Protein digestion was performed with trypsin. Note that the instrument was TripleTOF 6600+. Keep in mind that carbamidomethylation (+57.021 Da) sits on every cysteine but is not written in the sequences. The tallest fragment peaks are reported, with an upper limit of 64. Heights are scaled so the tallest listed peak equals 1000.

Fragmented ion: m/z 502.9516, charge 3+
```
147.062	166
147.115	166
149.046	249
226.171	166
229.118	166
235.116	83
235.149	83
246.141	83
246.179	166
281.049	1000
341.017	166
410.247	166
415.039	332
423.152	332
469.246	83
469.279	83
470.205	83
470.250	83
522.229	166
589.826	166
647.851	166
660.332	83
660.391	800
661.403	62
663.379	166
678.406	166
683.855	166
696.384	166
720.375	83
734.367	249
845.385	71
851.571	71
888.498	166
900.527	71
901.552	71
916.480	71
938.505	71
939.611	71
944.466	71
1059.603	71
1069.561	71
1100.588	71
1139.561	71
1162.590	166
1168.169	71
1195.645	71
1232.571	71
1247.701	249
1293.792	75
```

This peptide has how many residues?
It has 14 residues.

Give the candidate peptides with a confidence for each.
{"LVVSGYDLSEVVVK": "99%"}

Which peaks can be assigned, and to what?
- y_1, 147.115
- y_2, 246.179
- y_12^2+, 647.851
- y_6, 660.391
- b_7, 734.367
- y_8, 888.498
- b_9-18, 916.480
- b_11, 1162.590